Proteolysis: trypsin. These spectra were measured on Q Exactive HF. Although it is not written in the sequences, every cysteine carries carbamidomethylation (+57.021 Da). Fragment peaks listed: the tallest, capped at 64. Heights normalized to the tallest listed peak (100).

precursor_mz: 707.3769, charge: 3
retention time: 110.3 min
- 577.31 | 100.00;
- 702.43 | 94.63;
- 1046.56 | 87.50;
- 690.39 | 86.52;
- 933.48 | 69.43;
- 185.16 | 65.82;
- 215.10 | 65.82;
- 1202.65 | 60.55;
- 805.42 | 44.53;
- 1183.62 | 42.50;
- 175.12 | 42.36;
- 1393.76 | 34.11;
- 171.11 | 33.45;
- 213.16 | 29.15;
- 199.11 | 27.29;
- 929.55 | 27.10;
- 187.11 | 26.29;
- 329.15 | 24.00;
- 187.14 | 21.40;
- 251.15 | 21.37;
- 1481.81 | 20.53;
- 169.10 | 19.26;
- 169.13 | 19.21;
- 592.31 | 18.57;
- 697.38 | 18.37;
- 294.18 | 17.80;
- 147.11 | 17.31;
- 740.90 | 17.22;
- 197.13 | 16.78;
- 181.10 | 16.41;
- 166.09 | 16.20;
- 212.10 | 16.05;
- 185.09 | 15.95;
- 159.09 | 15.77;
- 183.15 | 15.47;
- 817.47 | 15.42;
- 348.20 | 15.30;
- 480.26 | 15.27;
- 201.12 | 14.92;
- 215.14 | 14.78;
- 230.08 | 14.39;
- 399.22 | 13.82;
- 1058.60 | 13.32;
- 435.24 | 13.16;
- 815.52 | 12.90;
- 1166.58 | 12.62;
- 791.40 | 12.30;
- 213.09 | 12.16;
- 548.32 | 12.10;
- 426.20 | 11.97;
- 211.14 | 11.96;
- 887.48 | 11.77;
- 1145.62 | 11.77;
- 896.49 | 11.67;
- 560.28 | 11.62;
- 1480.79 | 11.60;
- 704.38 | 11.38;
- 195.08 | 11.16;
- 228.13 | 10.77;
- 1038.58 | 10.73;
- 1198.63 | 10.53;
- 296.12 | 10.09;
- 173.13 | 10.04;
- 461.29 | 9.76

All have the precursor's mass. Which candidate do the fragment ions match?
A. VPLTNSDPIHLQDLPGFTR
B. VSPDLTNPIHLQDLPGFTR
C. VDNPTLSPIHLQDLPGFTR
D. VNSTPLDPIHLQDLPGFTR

(C)
Matched b and y ions: 12 for A, 12 for B, 17 for C and 11 for D.

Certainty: 99%
Assigned peaks: 175.12 (y1) | 480.26 (y4) | 577.31 (y5) | 690.39 (y6) | 805.42 (y7) | 933.48 (y8) | 1046.56 (y9) | 1183.62 (y10) | 592.31 (y10^2) | 1393.76 (y12) | 697.38 (y12^2) | 1480.79 (y13) | 740.90 (y13^2) | 896.49 (y16^2) | 215.10 (b2) | 329.15 (b3) | 426.20 (b4) | 560.28 (y5-17) | 887.48 (y16-18^2) | 187.11 (a2) | 171.11 (internal-PT-28) | 173.13 (internal-LS-28) | 181.10 (internal-PT-18) | 183.15 (internal-PI-28) | 185.09 (internal-SP) | 187.14 (internal-TL-28) | 197.13 (internal-TL-18) | 199.11 (internal-PT) | 201.12 (internal-LS) | 211.14 (internal-PI) | 212.10 (internal-NP) | 215.14 (internal-TL) | 230.08 (internal-DN) | 251.15 (internal-IH) | 348.20 (internal-PIH) | 399.22 (internal-PTLS) | 435.24 (internal-SPIH) | 461.29 (internal-PIHL)